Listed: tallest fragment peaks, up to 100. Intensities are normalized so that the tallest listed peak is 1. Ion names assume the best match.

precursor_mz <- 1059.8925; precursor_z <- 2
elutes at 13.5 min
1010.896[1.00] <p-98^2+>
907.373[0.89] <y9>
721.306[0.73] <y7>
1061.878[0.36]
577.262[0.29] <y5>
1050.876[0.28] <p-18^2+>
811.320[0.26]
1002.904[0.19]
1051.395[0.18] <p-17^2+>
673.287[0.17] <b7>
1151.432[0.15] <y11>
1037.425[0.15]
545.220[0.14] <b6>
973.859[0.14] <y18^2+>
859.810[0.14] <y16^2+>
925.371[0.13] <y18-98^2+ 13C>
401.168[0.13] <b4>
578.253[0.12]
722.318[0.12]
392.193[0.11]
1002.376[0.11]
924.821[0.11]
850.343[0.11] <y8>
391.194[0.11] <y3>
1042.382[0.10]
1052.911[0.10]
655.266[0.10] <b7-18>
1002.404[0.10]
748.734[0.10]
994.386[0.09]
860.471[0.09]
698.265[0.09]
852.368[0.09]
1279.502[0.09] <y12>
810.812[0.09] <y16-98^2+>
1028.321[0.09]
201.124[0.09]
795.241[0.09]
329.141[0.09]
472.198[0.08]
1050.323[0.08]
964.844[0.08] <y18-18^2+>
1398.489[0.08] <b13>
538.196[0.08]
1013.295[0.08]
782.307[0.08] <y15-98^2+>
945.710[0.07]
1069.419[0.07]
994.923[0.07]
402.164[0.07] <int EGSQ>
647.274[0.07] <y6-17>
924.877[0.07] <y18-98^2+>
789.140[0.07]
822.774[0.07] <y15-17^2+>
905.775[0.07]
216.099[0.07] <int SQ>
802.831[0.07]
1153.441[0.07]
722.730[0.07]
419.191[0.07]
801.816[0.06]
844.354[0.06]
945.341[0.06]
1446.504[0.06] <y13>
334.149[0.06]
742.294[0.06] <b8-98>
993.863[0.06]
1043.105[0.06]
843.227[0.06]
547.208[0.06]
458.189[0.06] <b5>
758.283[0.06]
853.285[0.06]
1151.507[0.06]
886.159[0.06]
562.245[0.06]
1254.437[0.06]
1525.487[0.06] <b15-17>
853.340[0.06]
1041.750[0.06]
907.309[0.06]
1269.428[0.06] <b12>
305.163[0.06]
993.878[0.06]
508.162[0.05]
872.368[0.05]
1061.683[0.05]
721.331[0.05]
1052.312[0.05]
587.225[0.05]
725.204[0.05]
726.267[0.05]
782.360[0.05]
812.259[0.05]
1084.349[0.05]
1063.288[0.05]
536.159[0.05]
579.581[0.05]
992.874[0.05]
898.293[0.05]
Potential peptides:
  GDVEGSQS(ph)QDEGEGSGESER [99%]
Calculated monoisotopic mass: 2117.7659 Da
Precursor error: +2.2 ppm
Backbone bonds with an ion: 12 of 19
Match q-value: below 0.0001
Protein match: Structural maintenance of chromosomes protein 3 (SMC3, Q9UQE7)
Taxon: Homo sapiens
Order not shown by the fragments: G1-D2, V3-E4, D10-E11, G14-S15, G16-E17, S18-R20

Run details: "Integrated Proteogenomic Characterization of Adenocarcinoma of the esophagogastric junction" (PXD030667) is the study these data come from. Sample source (organism): Homo sapiens. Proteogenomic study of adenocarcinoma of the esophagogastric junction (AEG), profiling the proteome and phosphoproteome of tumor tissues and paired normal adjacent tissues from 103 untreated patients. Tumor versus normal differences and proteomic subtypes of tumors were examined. Proteins were digested with trypsin. The measurements were made on autoflex.